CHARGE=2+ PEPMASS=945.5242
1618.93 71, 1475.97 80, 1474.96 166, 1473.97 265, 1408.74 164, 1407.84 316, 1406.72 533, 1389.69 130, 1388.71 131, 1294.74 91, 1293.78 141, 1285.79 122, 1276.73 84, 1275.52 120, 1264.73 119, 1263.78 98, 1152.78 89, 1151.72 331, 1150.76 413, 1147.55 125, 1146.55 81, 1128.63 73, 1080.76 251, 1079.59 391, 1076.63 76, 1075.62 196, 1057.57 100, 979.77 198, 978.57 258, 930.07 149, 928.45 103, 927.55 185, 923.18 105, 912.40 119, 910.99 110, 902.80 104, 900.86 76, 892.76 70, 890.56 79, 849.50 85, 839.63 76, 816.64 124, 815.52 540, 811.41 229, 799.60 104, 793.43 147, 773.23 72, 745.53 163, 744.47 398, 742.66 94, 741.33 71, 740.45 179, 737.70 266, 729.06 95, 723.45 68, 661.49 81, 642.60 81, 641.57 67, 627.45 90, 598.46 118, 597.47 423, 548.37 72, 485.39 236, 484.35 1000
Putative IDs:
1. TDEAPLLATYAFLPIVR (0.99)
Theoretical neutral mass: 1889.0299 Da | Matched intensity: 74% | Backbone bonds with an ion: 10 of 16 | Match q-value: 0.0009 | From protein: Isocitrate dehydrogenase [NADP] 2 (icd-2, O53611) | Residues: 13-29
Peak assignments: y4 484.35, y4 M+1 485.39, y5 597.47, y5 M+1 598.46, b6 627.45, b7-NH3 723.45, y13++ 737.70, b7 740.45, b7 M+1 741.33, y6 744.47, y6 M+1 745.53, y14++ 773.23, b8-H2O 793.43, b8 811.41, y7 815.52, y7 M+1 816.64, b9 912.40, y8 978.57, b10-H2O 1057.57, b10 1075.62, b10 M+1 1076.63, y9 1079.59, y9 M+1 1080.76, b11-H2O 1128.63, b11 1146.55, y10 1150.76, y10 M+1 1151.72, y11 1263.78, b12 1293.78, b12 M+1 1294.74, b13-H2O 1388.71, b13-H2O M+1 1389.69, b13 1406.72, b13 M+1 1407.84, y13 1473.97, y13 M+1 1474.96

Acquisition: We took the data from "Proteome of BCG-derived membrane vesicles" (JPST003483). The sample analysed here came from Mycobacterium tuberculosis variant bovis BCG. Experimental condition: strain: BCG; material: membrane vesicles; extract: SDS-PAGE in-gel tryptic digest. Digest: trypsin. Acquisition was done on LTQ Orbitrap Velos Pro. Fragments were measured at unit resolution, so match them within 0.5 m/z.